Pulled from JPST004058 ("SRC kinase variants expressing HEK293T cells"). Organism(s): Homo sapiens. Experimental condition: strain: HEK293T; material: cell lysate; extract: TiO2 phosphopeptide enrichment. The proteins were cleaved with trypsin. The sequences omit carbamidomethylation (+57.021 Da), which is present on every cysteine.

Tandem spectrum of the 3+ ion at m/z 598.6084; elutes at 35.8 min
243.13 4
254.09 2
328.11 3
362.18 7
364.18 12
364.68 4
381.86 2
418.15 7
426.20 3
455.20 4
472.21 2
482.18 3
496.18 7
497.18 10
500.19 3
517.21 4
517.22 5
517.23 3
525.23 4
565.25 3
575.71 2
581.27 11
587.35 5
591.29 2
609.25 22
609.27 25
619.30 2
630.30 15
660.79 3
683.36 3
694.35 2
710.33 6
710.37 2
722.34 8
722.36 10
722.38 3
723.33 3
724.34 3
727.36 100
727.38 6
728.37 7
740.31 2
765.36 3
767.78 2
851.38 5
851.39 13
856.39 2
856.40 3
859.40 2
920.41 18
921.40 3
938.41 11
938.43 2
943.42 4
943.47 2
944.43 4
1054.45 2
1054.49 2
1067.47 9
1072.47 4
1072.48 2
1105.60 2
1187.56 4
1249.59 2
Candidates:
- HDENILESEPIVY[+79.9663]R (prob. 0.99)
Modified residues: phosphorylation on Y13
Formula: C75H117N20O29P
Precursor mass error: +0.0 ppm
Explained intensity: 63%
Backbone bonds with an ion: 9 of 13
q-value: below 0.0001
Order taken from the database: H1-N4, Y13-R14
Peaks accounted for:
418.15	y2 +Y[+79.9663]R
517.22	y3 +V
630.30	y4 +I
727.36	y5 +P
364.18	y5++
856.40	y6 +E
943.42	y7 +S
1072.47	y8 +E
496.18	b4
609.27	b5 +I
722.34	b6 +L
851.39	b7 +E
426.20	b7++
938.41	b8 +S
1067.47	b9 +E
500.19	y3-NH3
710.33	y5-NH3
1054.45	y8-H2O
920.41	b8-H2O
921.40	b8-NH3
525.23	b9-H2O++
581.27	a5
694.35	a6
472.21	int. DENI